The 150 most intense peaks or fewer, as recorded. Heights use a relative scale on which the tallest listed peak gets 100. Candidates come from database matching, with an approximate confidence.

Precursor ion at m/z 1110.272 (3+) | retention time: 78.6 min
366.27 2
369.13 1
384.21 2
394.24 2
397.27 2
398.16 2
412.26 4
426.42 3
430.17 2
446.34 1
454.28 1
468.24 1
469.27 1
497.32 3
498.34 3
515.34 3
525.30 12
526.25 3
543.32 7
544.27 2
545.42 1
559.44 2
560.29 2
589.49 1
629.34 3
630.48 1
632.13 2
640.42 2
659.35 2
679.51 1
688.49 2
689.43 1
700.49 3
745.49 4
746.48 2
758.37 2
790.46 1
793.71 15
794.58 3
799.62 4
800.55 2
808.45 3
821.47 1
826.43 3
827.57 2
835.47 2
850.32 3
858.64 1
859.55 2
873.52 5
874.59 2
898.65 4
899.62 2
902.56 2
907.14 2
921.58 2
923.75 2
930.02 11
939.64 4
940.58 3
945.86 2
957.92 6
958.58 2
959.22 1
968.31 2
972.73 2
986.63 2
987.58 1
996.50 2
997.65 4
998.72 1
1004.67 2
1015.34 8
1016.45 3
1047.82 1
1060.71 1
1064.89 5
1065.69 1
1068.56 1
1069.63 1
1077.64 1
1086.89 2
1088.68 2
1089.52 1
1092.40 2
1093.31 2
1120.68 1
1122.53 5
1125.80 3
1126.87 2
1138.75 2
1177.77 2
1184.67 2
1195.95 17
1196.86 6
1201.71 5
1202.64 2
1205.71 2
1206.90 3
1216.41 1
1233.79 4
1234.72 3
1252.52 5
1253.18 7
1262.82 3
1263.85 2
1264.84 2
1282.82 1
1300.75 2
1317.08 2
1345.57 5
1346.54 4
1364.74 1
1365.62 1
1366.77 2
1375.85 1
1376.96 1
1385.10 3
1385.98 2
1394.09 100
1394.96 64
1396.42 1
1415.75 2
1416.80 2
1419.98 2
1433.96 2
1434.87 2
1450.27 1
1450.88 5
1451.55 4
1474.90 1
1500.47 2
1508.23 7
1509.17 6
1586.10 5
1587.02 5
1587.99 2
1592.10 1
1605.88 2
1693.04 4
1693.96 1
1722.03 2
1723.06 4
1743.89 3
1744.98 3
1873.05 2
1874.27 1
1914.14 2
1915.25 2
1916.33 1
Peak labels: 700.49 y7+ | 799.62 y8+ +V | 898.65 y9+ +V | 997.65 y10+ +V | 1125.80 y11+ +Q | 1262.82 y12+ +H | 1586.10 y15+ +PLI | 793.71 y15++ | 850.32 y16++ +I | 907.14 y17++ +N | 957.92 y18++ +T | 1015.34 y19++ +D | 1064.89 y20++ +V | 1195.95 y22++ +FD | 1252.52 y23++ +I | 1345.57 y25++ +GE | 1394.09 y26++ +P | 543.32 b6+ | 826.43 b9+ +PGE | 939.64 b10+ +I | 1201.71 b12+ +FD | 1415.75 b14+ +VD | 1743.89 b17+ +TNI | 412.26 b5-H2O+ | 525.30 b6-H2O+ | 526.25 b6-H2O+ isotope | 544.27 b6+ isotope | 800.55 y8+ isotope | 827.57 b9+ isotope | 899.62 y9+ isotope | 940.58 b10+ isotope | 998.72 y10+ isotope | 1126.87 y11+ isotope | 1202.64 b12+ isotope | 1263.85 y12+ isotope | 1416.80 b14+ isotope | 1587.02 y15+ isotope | 1744.98 b17+ isotope
Ranking:
* AGSVDLPGEIFDVDTNIPLIHQVVVAQLAAAR	0.99
Chemical formula: C149H242N40O46 | Calculated monoisotopic mass: 3327.7827 Da | Share of listed intensity explained: 46% | Cleavages seen: 16 of 31 | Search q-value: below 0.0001 | From protein: Large ribosomal subunit protein uL4 (rplD, U1F7X2) | Protein's organism: Cutibacterium granulosum | Neutral mass: 3327.794 Da

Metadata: Source species: Cutibacterium granulosum DSM 20700. The sample was digested using trypsin. Tandem mass spectra were obtained on Orbitrap Fusion Lumos by means of CID fragmentation. Fragment m/z values are accurate only to about 0.5.